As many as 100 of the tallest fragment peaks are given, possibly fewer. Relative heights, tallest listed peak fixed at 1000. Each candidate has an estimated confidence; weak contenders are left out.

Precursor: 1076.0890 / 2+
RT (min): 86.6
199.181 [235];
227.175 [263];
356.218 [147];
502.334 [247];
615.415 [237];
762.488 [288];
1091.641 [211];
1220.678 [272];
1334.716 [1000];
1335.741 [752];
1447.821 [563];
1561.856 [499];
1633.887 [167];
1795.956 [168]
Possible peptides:
1. ILEYANLNEESIFLTLIR [0.99]
Mods: none; Theoretical neutral mass: 2150.1623 Da; Precursor mass error: +0.5 ppm; Share of listed intensity explained: 82%; Cleavages seen: 10 of 17; Species: Saccharomyces cerevisiae; Measured neutral mass: 2150.163 Da; Stretches of unproven order: Y4-A5, E10-I12, T15-R18
Peak labels: {"a2": 199.181, "b2": 227.175, "b3": 356.218, "y4": 502.334, "y5": 615.415, "y6": 762.488, "y9": 1091.641, "y10": 1220.678, "y11": 1334.716, "y12": 1447.821, "y13": 1561.856, "y15": 1795.956}

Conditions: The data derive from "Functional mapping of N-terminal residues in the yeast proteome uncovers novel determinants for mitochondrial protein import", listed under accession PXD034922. The sample was sourced from Saccharomyces cerevisiae. The study tests whether N-terminal acetyltransferases NatA, NatB and NatC bind translating ribosomes that make specific sets of proteins, especially mitochondrial precursors for NatC. Protein A-tagged catalytic subunits (Ard1p, Nat3p, Mak3p) were immunoprecipitated by selective translating ribosome affinity purification, with an untagged strain as control. Co-purified proteins were identified by label-free LC-MS/MS in two independent experiments. The sample: strain: BY4741; material: cells; genotype: NAT3-protein A tagged; treatment: bait Nat3p (NatB); extract: IgG affinity purification of translating ribosomes (sel-TRAP). For digestion, trypsin was used. Setup: Q Exactive, HCD.